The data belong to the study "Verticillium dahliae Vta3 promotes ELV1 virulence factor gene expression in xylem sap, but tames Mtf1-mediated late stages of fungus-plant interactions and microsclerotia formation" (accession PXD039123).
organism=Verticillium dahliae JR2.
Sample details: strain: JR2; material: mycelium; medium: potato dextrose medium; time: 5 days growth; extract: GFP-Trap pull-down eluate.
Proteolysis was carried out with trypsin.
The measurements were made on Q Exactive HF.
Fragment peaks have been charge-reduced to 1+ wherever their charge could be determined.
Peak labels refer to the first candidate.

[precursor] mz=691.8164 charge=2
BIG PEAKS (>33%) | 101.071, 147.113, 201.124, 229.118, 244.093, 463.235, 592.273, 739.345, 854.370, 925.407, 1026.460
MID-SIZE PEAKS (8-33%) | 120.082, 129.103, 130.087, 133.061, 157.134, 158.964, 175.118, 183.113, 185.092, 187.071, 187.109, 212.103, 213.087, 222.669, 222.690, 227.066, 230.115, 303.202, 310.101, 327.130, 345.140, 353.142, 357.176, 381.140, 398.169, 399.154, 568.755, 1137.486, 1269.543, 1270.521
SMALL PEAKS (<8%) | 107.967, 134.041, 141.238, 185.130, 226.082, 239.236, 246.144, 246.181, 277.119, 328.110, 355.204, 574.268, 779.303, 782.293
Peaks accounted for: y1 (147.11) | y2 (246.18) | y3 (303.20) | y4 (463.24) | y5 (592.27) | y6 (739.35) | y7 (854.37) | y8 (925.41) | y9 (1026.46) | y11 (1269.54) | b2 (229.12) | b3 (357.18) | y1-H2O (129.10) | y1-NH3 (130.09) | y5-H2O (574.27) | y10-NH3 (1137.49) | y10-H2O(2+) (568.76) | a2 (201.12) | int. AD (187.07) | int. QT-H2O (212.10) | int. QT (230.12) | int. DQ (244.09) | int. FE (277.12) | int. DQT-H2O (327.13) | int. DQT (345.14) | Imm-Q (101.07) | Imm-F (120.08)
Matches:
1. IDQTADFEC[Carbamidomethyl]GVK | confident
Mods: carbamidomethylation on C9
Theoretical neutral mass: 1381.6184 Da
Precursor error: -0.1 ppm
Explained intensity: 77%
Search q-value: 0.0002
Precursor neutral mass: 1381.618 Da
Stretches of unproven order: none